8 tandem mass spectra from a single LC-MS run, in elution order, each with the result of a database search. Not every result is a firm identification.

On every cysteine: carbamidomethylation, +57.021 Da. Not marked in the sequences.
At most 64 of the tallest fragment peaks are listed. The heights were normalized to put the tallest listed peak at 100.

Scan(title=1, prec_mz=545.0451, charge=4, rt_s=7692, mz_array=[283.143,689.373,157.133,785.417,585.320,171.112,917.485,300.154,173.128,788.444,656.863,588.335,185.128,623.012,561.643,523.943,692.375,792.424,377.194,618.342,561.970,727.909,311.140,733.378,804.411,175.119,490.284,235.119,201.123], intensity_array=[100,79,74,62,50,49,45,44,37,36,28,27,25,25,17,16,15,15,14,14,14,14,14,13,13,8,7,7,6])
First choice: FYLAIDAAHSHPIERPLAR
Probability correct: 0.99
Calculated mass: 2176.1542 Da
Peak labels: 175.119 y1; 588.335 y10++; 656.863 y11++; 692.375 y12++; 727.909 y13++; 785.417 y14++; 523.943 y14+++; 561.643 y15+++; 585.320 y16+++; 623.012 y17+++; 311.140 b2; 283.143 a2; 157.133 int(LA-CO); 185.128 int(LA); 235.119 int(HP)
Another precursor seems to contribute: GIEVAQIAMR, 2+, precursor 544.30. Ions: 171.112 b2; 300.154 b3; 377.194 y3; 490.284 y4; 618.342 y5; 689.373 y6; 788.444 y7; 917.485 y8

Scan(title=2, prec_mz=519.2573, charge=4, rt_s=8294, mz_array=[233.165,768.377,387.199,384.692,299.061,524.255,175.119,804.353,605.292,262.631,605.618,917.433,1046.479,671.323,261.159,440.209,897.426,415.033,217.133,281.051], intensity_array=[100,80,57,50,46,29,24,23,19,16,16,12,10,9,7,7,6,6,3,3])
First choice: FIGMGEKTEALEPFHPDR
Probability correct: 0.90
Calculated mass: 2072.9990 Da
Peak labels: 175.119 y1; 387.199 y3; 524.255 y4; 262.631 y4++; 671.323 y5; 768.377 y6; 384.692 y6++; 897.426 y7; 605.292 y16+++; 261.159 b2; 440.209 y7-H2O++; 233.165 a2

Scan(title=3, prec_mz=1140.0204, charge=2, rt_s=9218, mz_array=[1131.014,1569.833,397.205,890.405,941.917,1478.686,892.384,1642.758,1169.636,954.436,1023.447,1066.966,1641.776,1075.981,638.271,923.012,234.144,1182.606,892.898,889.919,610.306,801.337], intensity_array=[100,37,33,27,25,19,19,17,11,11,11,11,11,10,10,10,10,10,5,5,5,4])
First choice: ELEEHYSEYRFWNVYSK
Probability correct: 0.99
Calculated mass: 2278.0331 Da
Peak labels: 234.144 y2; 397.205 y3; 610.306 y5; 1478.686 y11; 1641.776 y12; 889.919 y13++; 954.436 y14++; 638.271 b5; 801.337 b6; 892.384 b13++; 941.917 b14++; 1023.447 b15++; 1066.966 b16++; 1131.014 p-H2O++

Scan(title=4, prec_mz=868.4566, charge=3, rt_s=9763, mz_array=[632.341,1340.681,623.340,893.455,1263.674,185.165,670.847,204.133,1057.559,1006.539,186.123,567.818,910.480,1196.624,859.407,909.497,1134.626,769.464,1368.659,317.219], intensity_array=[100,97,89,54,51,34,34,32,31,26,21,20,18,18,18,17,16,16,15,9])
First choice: VIASNRHDIKEPWFTDTYLLGK
Probability correct: 0.90
Calculated mass: 2602.3544 Da
Peak labels: 204.133 y2; 317.219 y3; 910.480 y8; 1057.559 y9; 1340.681 y11; 670.847 y11++; 893.455 b8; 1006.539 b9; 1134.626 b10; 567.818 b10++; 1263.674 b11; 632.341 b11++; 186.123 y2-H2O; 623.340 b11-H2O++; 185.165 a2

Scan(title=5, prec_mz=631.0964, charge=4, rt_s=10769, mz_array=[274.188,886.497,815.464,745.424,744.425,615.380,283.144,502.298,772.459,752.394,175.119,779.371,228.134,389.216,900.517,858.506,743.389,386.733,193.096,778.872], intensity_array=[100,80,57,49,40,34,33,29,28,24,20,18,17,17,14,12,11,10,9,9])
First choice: QHKPVVMALNTQSSIAAELIDVR at M+1
Probability correct: 0.75
Could also be: EHKPVVMALNTQSSIAAELIDVR, probability 0.15
More than one sequence is compatible with the scan.
Peak labels, taking the likeliest candidate: 175.119 y1; 274.188 y2; 389.216 y3; 502.298 y4; 615.380 y5; 744.425 y6; 815.464 y7; 886.497 y8; 752.394 b14-H2O++; 228.134 int(LN); 745.424 y6 isotope

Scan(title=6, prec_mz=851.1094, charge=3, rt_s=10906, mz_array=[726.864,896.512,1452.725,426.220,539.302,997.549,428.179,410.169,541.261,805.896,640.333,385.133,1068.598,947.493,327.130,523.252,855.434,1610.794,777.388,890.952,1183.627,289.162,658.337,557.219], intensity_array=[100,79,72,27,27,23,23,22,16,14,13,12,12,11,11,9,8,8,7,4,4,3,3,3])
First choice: ESQTLVLAVGTPGDDATPFIIHNR
Probability correct: 0.99
Calculated mass: 2550.3078 Da
Peak labels: 289.162 y2; 426.220 y3; 539.302 y4; 896.512 y7; 997.549 y8; 1068.598 y9; 1183.627 y10; 1452.725 y13; 726.864 y13++; 777.388 y14++; 1610.794 y15; 805.896 y15++; 855.434 y16++; 890.952 y17++; 947.493 y18++; 658.337 b6; 327.130 b3-H2O; 428.179 b4-H2O; 541.261 b5-H2O; 640.333 b6-H2O; 385.133 int(PGDD); 557.219 int(PGDDAT)

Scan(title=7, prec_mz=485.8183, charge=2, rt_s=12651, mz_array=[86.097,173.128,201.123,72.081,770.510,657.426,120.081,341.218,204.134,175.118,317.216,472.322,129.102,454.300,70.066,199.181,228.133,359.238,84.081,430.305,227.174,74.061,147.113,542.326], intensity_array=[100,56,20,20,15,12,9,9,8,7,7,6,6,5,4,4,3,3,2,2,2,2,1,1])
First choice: SLINLLIGK
Probability correct: 0.99
Calculated mass: 969.6223 Da
Peak labels: 147.113 y1; 204.134 y2; 317.216 y3; 430.305 y4; 657.426 y6; 770.510 y7; 201.123 b2; 129.102 y1-H2O; 173.128 a2; 199.181 int(LI-CO); 227.174 int(LI); 228.133 int(IN); 341.218 int(LIN); 454.300 int(LINL); 84.081 imm K-NH3; 86.097 imm L/I

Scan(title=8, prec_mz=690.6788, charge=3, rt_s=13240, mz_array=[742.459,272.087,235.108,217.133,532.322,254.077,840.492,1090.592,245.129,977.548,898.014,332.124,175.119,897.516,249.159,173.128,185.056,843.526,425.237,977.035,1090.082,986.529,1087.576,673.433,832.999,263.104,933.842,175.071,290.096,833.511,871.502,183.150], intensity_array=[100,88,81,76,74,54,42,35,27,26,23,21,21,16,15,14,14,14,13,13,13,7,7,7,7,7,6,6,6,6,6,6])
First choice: DFSVTYQAATDEPLPLFR
Probability correct: 0.90
Calculated mass: 2069.0106 Da
Peak labels: 175.119 y1; 532.322 y4; 742.459 y6; 871.502 y7; 986.529 y8; 1087.576 y9; 263.104 b2; 332.124 b3-H2O; 235.108 a2

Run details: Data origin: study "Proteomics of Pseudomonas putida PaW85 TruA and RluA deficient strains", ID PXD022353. Taxonomy: Pseudomonas putida KT2440. Conditions of this sample: strain: PaW85 (KT2440 isogenic); material: whole cells; genotype: wild type; medium: M9 glucose + casamino acids; time: mid-log phase. Protease: trypsin. Acquisition was done on LTQ Orbitrap XL.